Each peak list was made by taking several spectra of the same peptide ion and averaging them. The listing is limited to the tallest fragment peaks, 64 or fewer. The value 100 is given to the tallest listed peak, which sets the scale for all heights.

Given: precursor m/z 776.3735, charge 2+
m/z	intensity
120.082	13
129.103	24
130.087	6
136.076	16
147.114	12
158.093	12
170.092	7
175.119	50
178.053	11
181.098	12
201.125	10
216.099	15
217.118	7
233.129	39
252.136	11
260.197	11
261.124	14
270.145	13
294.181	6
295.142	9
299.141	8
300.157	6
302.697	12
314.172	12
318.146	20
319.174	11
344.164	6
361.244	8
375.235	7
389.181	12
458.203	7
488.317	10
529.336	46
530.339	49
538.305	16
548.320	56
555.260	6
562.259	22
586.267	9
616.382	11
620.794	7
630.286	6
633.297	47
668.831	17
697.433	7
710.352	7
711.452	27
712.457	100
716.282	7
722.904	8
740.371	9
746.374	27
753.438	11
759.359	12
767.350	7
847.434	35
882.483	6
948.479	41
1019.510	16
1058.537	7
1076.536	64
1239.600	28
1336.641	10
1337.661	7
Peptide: GGTPYGATTIAGGD[+14.0157]GSR (0.99)
Mods: methylation on D14
Share of listed intensity explained: 43%
Cleavages seen: 11 of 16
Source protein: NAD(P)H dehydrogenase (quinone) (wrbA, P0A8G6)
Residues: 156-172
Order not shown by the fragments: G1-T3, G12-D14, G15-S16
Interpreted peaks: 175.119 y1, 319.174 y3, 562.259 y6, 633.297 y7, 746.374 y8, 847.434 y9, 948.479 y10, 1019.510 y11, 1076.536 y12, 1239.600 y13, 1336.641 y14, 668.831 y14^2, 216.099 b3, 158.093 y1-NH3, 1058.537 y12-H2O, 710.352 y15-H2O^2, 295.142 b4-H2O, 458.203 b5-H2O, 586.267 b7-H2O, 318.146 int(PYG), 389.181 int(PYGA), 136.076 immonium Y, 1337.661 y14 13C

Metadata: The sample was sourced from Escherichia coli. Spectra were acquired by HCD fragmentation.